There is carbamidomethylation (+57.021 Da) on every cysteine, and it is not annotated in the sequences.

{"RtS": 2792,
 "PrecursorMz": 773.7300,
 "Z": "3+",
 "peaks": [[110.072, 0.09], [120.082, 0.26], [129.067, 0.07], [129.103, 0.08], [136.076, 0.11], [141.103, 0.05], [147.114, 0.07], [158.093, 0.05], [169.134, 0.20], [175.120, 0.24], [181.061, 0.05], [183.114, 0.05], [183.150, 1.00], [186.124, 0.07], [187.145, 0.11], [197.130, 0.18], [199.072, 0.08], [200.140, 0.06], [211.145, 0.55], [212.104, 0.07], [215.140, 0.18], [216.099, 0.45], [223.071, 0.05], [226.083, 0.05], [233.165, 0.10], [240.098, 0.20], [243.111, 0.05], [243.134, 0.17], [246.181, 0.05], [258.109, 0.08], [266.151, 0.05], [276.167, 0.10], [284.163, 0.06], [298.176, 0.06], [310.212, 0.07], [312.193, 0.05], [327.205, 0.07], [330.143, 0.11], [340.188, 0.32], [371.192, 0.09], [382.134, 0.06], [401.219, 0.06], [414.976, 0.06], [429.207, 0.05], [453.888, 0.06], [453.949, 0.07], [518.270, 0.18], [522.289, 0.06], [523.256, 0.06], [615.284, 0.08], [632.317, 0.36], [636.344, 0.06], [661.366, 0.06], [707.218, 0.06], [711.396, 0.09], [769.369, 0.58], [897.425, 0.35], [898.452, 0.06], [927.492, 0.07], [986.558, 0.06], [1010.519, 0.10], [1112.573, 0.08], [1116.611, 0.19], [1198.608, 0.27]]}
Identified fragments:
175.120,y1
276.167,y2
518.270,y4
632.317,y5
769.369,y6
897.425,y7
1010.519,y8
1198.608,y10
211.145,b2
340.188,b3
158.093,y1-NH3
615.284,y5-NH3
183.150,a2
312.193,a3
169.134,int PV-CO
187.145,int TL-CO
197.130,int PV
215.140,int TL
216.099,int QS
240.098,int EQ-H2O
243.111,int NQ
243.134,int LE
258.109,int EQ
266.151,int SPV-H2O
284.163,int SPV
310.212,int PVL
371.192,int LEQ
110.072,imm. H
Call: PLEQSPVLEQSTLQHNNQTR (99%)
Precursor mass error: +2.9 ppm
Bond coverage: 10 of 19
From protein: DNA-(apurinic or apyrimidinic site) endonuclease 2 (APEX2, Q9UBZ4)
Observed mass: 2318.168 Da
Residues whose order the peaks leave open: P1-L2, Q4-Q10, S11-T12, N17-Q18

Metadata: The analysed material came from Homo sapiens. Frag. method: HCD.